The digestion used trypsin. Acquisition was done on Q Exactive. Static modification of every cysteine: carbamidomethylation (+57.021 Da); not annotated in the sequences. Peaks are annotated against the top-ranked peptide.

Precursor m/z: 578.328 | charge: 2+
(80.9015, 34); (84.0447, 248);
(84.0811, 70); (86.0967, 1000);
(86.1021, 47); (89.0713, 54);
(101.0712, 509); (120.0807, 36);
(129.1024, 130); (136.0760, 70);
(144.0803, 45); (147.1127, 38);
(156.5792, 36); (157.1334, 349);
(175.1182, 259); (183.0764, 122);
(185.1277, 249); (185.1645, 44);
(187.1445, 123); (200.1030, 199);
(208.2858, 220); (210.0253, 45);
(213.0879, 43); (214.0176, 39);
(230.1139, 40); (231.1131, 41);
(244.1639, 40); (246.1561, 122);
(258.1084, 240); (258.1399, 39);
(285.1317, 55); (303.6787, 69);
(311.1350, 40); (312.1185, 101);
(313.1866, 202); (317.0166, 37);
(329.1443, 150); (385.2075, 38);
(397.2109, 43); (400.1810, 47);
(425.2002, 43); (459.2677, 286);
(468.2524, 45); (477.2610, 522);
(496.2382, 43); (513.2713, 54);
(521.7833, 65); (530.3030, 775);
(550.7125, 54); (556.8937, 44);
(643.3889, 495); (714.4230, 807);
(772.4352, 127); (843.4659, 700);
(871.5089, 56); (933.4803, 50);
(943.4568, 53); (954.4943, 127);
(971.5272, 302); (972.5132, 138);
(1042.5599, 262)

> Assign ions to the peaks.
imm E-H2O 84.0447
imm L/I 86.0967
imm Q 101.0712
a2 157.1334
y1 175.1182
b2 185.1277
int. AQ 200.1030
int. QE-CO 230.1139
y2 246.1561
int. QE 258.1084
int. AQE-H2O 311.1350
b3 313.1866
int. AQE 329.1443
int. EALA 385.2075
int. AQEA 400.1810
b4-NH3 425.2002
y4 459.2677
y9-H2O²⁺ 477.2610
b5-NH3 496.2382
b5 513.2713
y10²⁺ 521.7833
y5 530.3030
y6 643.3889
y7 714.4230
y8 843.4659
y9-NH3 954.4943
y9 971.5272
y10 1042.5599

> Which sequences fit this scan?
IAQEALANVAR
Probability: 99%

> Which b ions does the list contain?
b2, b3 and b5.

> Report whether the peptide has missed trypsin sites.
Count: 0.

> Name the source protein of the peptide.
histidine kinase (DPR02_06415, A0AAQ0FFZ9, Burkholderia cepacia), residues 495 to 505 (other genes whose proteins hold it: 23).

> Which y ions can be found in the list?
y1, y2, y4, y5, y6, y7, y8, y9 and y10.